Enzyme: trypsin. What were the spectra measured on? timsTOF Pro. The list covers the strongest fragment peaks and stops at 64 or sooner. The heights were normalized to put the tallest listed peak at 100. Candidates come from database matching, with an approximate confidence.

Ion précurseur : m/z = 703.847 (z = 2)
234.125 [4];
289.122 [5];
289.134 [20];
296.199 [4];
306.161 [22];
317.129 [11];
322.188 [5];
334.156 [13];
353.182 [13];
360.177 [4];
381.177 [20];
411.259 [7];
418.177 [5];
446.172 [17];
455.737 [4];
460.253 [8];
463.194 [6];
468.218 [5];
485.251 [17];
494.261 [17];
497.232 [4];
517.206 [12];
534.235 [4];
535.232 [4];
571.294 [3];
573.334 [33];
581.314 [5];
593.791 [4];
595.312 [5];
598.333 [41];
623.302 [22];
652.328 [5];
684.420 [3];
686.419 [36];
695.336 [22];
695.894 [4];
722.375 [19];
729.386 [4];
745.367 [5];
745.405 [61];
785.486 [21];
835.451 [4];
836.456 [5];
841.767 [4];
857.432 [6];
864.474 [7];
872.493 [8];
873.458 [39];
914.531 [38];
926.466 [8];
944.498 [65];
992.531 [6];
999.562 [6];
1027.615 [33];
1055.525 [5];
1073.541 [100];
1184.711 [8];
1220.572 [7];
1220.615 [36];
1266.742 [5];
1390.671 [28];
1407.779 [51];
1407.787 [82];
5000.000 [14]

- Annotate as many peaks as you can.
  a2 = 306.161 | y2 = 322.188 | b2 = 334.156 | int AQFL = 460.253 | b3 = 463.194 | y3 = 485.251 | b4 = 534.235 | int FLYF = 571.294 | y4-17 = 581.314 | y4 = 598.333 | parent-17^2 = 695.336 | y5 = 745.405 | y6 = 873.458 | y7 = 944.498 | y8-18 = 1055.525 | y8 = 1073.541 | y9 = 1220.615

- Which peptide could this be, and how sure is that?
  WFEAQFLYFR
P(correct): 0.99
Competing matches: nothing close

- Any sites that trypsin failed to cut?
  No.

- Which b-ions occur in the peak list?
  b2, b3 and b4.

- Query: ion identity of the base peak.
  The identity of the m/z 1073.541 peak is y8: the last 8 residues (EAQFLYFR), charge 1+.